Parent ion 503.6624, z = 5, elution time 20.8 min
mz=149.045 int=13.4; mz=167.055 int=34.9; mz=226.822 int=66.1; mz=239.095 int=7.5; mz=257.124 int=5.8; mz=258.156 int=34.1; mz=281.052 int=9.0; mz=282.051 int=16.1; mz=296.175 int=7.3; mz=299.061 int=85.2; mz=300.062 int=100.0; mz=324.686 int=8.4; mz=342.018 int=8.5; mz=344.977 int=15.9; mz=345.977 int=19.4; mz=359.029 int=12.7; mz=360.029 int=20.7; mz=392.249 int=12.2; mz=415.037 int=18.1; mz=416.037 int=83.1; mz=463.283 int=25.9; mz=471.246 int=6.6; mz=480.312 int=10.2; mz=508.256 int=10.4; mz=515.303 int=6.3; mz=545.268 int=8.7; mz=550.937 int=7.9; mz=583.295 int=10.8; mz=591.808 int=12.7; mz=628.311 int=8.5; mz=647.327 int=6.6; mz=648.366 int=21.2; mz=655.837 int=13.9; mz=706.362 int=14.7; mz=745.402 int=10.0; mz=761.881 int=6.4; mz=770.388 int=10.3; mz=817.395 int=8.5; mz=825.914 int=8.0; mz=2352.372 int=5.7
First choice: (tmtpro)-SAQGAGAQQTQGGGQRPDSRPR
Posterior probability: 90%
Modified residues: a TMTpro tag on the N-terminus
Chemical formula: C94[13C]7H169N37[15N]2O36
Calculated mass: 2513.2768 Da
Intensity explained: 25%
Bond coverage: 8 of 21
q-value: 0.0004
Protein match: ATP-dependent RNA helicase (rhlB, Q6MHS8)
Residues whose order the peaks leave open: Q3-G4, A5-Q8, G12-D18, S19-R22
Peak identities: 257.124 is AQG internal | 258.156 is y4^2 | 392.249 is b1 | 463.283 is b2 | 471.246 is y13^3 | 515.303 is y4 | 583.295 is y11-NH3^2 | 591.808 is y11^2 | 647.327 is y12-NH3^2 | 648.366 is b4 | 655.837 is y12^2 | 706.362 is y13^2 | 761.881 is y14-NH3^2 | 770.388 is y14^2 | 825.914 is y15-NH3^2

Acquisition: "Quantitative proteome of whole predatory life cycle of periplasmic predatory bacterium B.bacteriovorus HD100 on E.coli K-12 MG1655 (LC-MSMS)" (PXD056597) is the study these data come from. The origin of the sample is Bdellovibrio bacteriovorus HD100. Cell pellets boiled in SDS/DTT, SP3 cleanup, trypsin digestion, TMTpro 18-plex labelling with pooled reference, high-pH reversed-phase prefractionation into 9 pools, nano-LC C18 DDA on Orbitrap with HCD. Digested with trypsin. Which instrument? Orbitrap Fusion Lumos.